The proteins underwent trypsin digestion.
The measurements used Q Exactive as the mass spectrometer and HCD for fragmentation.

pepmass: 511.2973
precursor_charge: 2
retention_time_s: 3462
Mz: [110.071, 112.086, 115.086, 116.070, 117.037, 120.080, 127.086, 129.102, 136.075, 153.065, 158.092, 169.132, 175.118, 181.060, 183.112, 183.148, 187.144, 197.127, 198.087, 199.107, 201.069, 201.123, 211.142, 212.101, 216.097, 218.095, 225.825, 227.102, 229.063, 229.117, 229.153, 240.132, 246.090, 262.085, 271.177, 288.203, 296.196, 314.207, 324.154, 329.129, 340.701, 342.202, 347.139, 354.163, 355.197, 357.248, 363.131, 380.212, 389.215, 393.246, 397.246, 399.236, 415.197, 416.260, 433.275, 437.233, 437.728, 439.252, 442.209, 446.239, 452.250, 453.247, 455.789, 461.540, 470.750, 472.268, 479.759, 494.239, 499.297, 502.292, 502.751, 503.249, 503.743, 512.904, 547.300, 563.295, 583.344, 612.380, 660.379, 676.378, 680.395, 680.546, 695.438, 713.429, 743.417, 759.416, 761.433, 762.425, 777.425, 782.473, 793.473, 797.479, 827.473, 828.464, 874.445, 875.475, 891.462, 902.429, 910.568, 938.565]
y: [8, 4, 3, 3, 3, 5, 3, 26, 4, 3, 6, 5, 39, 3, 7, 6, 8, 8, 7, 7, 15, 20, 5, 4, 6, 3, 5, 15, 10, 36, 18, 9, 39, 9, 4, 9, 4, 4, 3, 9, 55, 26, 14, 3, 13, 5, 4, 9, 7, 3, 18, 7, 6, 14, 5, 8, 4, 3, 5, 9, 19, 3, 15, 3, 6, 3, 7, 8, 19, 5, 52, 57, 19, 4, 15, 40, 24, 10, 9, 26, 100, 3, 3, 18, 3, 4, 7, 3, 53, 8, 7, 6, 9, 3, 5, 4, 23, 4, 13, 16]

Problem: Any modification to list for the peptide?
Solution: No, none to report.

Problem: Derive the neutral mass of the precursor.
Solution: M = (m/z − 1.00728) × 2 = 1020.580 Da.

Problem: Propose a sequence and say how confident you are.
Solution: LDLPPEKPL
Conf.: 0.95

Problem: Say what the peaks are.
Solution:
y6	680.40
y6++	340.70
b2	229.12
b3	342.20
y5	583.34
a2	201.12
int. PPEK	452.25
y2	229.15
y7++	397.25
int. PEK	355.20
y8-NH3++	446.24
b8-NH3++	437.23
y7	793.47
y3	357.25
p-H2O++	502.29
y2-H2O	211.14
a3	314.21
b4	439.25
int. PPE	324.15

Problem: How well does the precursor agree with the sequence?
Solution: Since the calculated m/z is 511.3001, the error works out to -5.4 ppm.

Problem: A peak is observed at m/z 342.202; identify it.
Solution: The ion b3 accounts for m/z 342.202: the first 3 residues (LDL), charge 1+.

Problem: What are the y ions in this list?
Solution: y2, y3, y5, y6 and y7.